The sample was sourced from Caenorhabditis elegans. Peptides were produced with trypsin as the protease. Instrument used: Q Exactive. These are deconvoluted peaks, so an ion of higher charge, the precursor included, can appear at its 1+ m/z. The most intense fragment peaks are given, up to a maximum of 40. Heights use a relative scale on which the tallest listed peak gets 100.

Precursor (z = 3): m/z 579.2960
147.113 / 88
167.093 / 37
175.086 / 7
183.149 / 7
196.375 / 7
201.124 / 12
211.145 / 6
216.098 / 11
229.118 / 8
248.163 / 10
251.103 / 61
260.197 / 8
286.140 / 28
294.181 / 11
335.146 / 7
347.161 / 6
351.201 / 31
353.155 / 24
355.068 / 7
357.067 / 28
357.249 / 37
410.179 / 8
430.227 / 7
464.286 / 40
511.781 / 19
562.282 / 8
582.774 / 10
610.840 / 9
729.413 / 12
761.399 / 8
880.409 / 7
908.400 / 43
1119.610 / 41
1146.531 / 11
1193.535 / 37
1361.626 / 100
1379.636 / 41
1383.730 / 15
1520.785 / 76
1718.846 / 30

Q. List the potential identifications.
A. TNHYTPH[Carbamidomethyl]VEGVSPLK (confidence 0.90)

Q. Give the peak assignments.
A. 147.113 [y1] | 183.149 [int. PL-28] | 201.124 [int. VE-28] | 211.145 [int. PL] | 216.098 [b2] | 229.118 [int. VE] | 260.197 [y2] | 286.140 [int. VEG] | 335.146 [b3-18] | 353.155 [b3] | 357.249 [y3] | 511.781 [y9^2+] | 610.840 [y11^2+] | 729.413 [y7] | 880.409 [a7] | 908.400 [b7] | 1119.610 [y10] | 1193.535 [b10] | 1361.626 [b12-18] | 1379.636 [b12] | 1383.730 [y12] | 1520.785 [y13]

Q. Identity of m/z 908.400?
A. What appears at m/z 908.400 is b7, namely the first 7 residues (TNHYTPH), charge 1+.

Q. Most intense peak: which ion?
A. m/z 1361.626 represents b12-18, namely the first 12 residues (TNHYTPHVEGVS), charge 1+ after loss of water.

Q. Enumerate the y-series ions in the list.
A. y1, y2, y3, y7, y9, y10, y11, y12 and y13.